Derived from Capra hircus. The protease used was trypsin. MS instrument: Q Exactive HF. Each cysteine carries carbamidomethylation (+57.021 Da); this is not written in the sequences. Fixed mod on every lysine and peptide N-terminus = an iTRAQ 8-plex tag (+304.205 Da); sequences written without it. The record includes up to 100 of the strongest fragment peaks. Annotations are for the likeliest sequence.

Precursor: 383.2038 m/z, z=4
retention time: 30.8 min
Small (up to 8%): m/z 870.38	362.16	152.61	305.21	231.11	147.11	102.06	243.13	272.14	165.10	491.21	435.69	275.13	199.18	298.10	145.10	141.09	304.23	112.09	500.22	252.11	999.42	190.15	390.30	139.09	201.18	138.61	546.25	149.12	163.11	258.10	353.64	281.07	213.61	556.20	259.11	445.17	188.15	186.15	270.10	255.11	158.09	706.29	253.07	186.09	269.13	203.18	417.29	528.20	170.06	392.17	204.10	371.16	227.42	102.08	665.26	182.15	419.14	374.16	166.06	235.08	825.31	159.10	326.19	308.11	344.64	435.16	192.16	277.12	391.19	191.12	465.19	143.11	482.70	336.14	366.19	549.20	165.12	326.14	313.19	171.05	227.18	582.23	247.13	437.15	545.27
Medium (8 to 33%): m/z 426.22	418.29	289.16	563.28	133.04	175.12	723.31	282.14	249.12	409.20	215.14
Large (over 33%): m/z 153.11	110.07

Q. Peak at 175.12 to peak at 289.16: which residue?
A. Observed difference: 114.04. Matching residue: asparagine (N). Residue mass: 114.04.

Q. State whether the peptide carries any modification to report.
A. Nope.

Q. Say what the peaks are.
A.
y1 +R 175.12
y2 +N 289.16
y3 +H 426.22
y3^2+ 213.61
y4 +H 563.28
y4^2+ 282.14
y5 +C 723.31
y5^2+ 362.16
y6 +F 870.38
y6^2+ 435.69
y7 +E 999.42
y7^2+ 500.22
b1 +L 418.29
y1-NH3 158.09
y2-NH3 272.14
y3-NH3 409.20
y4-H2O 545.27
y4-NH3 546.25
y5-NH3 706.29
y5-NH3^2+ 353.64
y7-H2O^2+ 491.21
a1 390.30
int(IE-CO) 215.14
int(IE) 243.13
int(HH-CO) 247.13
int(EF-CO) 249.12
int(HN) 252.11
int(EF-H2O) 259.11
int(CH-CO) 270.10
int(HH) 275.13
int(EF) 277.12
int(CH) 298.10
int(FC) 308.11
int(EFC-H2O) 419.14
int(CHH) 435.16
int(EFC) 437.15
int(FCH) 445.17
int(CHHN) 549.20
immonium E 102.06
immonium H 110.07
immonium R-NH3 112.09
immonium C(cam) 133.04

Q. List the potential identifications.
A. LIEFCHHNR
Assignment confidence: 99%
Also possible: -